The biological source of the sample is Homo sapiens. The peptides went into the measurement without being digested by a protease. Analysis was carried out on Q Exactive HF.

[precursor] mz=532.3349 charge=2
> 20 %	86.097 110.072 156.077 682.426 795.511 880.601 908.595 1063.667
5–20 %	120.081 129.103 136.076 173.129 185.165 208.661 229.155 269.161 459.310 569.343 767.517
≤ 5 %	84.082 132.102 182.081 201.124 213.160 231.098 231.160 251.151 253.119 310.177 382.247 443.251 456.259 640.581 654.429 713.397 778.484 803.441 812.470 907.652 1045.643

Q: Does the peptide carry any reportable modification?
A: The answer is no.

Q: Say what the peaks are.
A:
| m/z | ion |
|---|---|
| 86.097 | immonium L/I |
| 110.072 | immonium H |
| 156.077 | y1 |
| 251.151 | y2-H2O |
| 269.161 | y2 |
| 382.247 | y3 |
| 456.259 | b4 |
| 569.343 | b5 |
| 654.429 | a6 |
| 682.426 | b6 |
| 767.517 | a7 |
| 778.484 | b7-NH3 |
| 795.511 | b7 |
| 880.601 | a8 |
| 908.595 | b8 |
| 1063.667 | precursor |

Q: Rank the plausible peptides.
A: RVAELLLLH (0.99)

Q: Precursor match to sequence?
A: The calculated m/z comes out at 532.3348, for an error of +0.3 ppm.